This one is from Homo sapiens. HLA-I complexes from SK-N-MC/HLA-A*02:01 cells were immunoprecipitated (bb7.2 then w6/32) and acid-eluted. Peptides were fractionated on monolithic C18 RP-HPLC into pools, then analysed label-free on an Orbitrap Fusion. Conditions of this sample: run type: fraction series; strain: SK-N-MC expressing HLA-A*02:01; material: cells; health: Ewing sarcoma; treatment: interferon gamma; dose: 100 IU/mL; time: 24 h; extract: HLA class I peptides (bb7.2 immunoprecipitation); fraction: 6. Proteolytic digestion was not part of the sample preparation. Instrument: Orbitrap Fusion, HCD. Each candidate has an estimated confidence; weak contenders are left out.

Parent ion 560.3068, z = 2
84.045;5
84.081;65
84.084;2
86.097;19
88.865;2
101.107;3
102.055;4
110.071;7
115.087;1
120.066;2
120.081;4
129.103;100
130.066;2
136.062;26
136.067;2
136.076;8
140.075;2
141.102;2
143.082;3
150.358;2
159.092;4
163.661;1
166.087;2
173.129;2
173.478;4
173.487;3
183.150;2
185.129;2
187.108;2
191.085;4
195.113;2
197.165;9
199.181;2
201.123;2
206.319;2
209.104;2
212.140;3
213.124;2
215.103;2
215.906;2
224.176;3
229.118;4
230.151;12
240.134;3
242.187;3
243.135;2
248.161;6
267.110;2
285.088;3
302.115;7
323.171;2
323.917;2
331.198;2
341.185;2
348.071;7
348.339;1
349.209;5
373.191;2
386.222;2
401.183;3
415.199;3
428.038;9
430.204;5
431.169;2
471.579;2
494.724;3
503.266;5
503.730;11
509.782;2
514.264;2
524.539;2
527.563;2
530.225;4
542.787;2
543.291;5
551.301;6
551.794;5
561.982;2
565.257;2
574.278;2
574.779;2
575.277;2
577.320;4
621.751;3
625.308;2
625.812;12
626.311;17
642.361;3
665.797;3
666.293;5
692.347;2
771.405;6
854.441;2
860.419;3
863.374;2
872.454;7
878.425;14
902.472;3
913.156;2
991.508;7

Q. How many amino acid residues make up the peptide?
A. 9 amino acid residues.

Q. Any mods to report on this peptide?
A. No.

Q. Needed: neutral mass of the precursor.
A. 1118.599 Da, the result of (m/z minus 1.00728) times 2.

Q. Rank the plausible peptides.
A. KIWDVETKT - 99%

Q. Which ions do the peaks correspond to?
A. 120.066 [y1], 248.161 [y2], 349.209 [y3], 577.320 [y5], 692.347 [y6], 878.425 [y7], 991.508 [y8], 242.187 [b2], 543.291 [b4], 642.361 [b5], 771.405 [b6], 872.454 [b7], 102.055 [y1-H2O], 230.151 [y2-H2O], 331.198 [y3-H2O], 860.419 [y7-H2O], 224.176 [b2-H2O], 854.441 [b7-H2O], 101.107 [a1], 551.301 [parent-H2O++], 551.794 [parent-NH3++], 401.183 [int WDV], 415.199 [int IWD], 514.264 [int IWDV], 530.225 [int WDVE], 84.045 [E-H2O immonium], 84.081 [K-NH3 immonium], 86.097 [L/I immonium], 159.092 [W immonium]